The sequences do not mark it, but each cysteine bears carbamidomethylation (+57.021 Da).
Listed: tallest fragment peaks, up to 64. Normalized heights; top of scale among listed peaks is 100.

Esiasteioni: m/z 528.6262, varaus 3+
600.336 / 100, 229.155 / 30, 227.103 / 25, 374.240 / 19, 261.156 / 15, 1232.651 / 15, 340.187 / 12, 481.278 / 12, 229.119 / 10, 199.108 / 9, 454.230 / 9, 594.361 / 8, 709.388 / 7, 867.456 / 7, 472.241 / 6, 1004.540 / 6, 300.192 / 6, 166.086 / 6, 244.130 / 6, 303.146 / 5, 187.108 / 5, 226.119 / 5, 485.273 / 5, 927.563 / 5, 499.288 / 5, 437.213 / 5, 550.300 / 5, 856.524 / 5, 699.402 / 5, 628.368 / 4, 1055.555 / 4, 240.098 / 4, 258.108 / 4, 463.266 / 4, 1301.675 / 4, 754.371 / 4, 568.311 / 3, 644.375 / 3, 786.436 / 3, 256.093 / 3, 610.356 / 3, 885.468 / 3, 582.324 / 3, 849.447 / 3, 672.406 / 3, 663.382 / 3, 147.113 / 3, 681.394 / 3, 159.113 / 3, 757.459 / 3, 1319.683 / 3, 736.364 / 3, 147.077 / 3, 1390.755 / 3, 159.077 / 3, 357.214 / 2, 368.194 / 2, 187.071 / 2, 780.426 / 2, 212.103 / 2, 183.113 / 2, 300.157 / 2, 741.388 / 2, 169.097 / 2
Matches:
#1 EQKLIDASVPELNK, 99%
Modifications: none
Chemical formula: C69H118N18O24
Monoisotopic mass: 1582.8566 Da
Mass error: +0.1 ppm
Share of listed intensity explained: 65%
Bond coverage: 8 of 13
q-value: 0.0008
Taxon: Caenorhabditis elegans
Cleavage: one end was not made by the enzyme
Stretches of unproven order: E1-Q2, K3-L4, I5-A7, P10-E11
Annotated peaks: y1 +K at 147.113, y2 +N at 261.156, y3 +L at 374.240, y5 +PE at 600.336, y6 +V at 699.402, y7 +S at 786.436, b2 +EQ at 258.108, b4 +KL at 499.288, b8 at 885.468, y2-NH3 at 244.130, y3-NH3 at 357.214, y4-H2O at 485.273, y5-H2O at 582.324, y6-H2O at 681.394, b2-H2O at 240.098, b3-H2O at 368.194, b4-H2O at 481.278, b5-H2O at 594.361, b6-H2O at 709.388, b7-H2O at 780.426, b8-H2O at 867.456, internal AS at 159.077, internal SV-CO at 159.113, internal SV-H2O at 169.097, internal DA at 187.071, internal SV at 187.108, internal PE-CO at 199.108, internal PE at 227.103, internal ID at 229.119, internal IDA at 300.157, internal PEL at 340.187, internal PELN at 454.230

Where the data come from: Species sampled: Caenorhabditis elegans. Digestion enzyme: chymotrypsin.